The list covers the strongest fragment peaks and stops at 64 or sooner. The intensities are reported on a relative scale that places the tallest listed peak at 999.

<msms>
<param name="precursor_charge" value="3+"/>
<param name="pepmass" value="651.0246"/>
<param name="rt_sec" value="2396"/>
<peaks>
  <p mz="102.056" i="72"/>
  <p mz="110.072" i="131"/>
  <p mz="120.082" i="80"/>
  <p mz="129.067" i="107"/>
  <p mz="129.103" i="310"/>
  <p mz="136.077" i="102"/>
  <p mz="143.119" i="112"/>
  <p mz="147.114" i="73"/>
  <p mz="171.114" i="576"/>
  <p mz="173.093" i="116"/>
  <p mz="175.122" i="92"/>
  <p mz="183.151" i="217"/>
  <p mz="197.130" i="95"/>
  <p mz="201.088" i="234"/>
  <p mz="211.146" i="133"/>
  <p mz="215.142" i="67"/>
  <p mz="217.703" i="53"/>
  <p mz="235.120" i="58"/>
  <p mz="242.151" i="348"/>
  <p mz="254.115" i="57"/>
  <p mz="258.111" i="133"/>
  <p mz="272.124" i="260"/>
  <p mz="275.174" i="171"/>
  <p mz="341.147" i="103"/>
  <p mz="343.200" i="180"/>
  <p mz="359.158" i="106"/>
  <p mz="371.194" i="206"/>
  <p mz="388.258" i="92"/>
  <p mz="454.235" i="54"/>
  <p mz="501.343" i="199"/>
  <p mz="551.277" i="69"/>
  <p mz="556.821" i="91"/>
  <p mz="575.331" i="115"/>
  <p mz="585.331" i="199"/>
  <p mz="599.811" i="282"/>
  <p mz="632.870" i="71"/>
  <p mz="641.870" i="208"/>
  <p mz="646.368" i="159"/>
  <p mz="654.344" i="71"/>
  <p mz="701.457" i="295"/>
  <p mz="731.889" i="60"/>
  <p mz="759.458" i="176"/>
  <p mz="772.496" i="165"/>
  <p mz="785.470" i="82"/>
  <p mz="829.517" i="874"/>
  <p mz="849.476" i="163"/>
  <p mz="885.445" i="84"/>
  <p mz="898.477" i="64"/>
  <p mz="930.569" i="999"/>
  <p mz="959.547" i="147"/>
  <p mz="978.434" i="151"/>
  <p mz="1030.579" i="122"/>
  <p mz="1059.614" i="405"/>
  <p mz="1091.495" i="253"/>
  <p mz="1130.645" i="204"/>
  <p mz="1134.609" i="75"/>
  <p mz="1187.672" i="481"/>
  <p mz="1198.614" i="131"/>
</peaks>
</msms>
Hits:
1) GVDVLGIVPHDPIM[+15.9949]FAVR | 90%
Mods: oxidation on M14 | Intensity explained: 21% | Protein match: AAA domain-containing protein (C3Y92_09495, A0A4P6HJQ3) | Location: 194-211
Peaks accounted for: immonium H at 110.07, immonium F at 120.08, a2 at 129.10, y1 at 175.12, b3-H2O at 254.12, b3 at 272.12, a4 at 343.20, b4 at 371.19, y9++ at 551.28, y5-CH4SO at 575.33, y10++ at 599.81, y7-CH4SO at 785.47, y7 at 849.48, y10-CH4SO at 1134.61, y10 at 1198.61
Apparently also in the isolation window: IGAETGASILLGAK, 2+, precursor 650.88. Ions: y1 at 147.11, b2 at 171.11, b3 at 242.15, y3 at 275.17, y4 at 388.26, y5 at 501.34, y8 at 772.50, y9 at 829.52, y10 at 930.57, y11 at 1059.61, y12 at 1130.65, y13 at 1187.67

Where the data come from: Sample details: material: cells; genotype: wild type; treatment: electron donor: methanol; dose: 20 mM; medium: sulfate basal medium with cobalt and vitamin B12; time: mid-exponential phase. Protein cleavage by trypsin. Fragmentation by HCD; spectra measured on Orbitrap Exploris 480.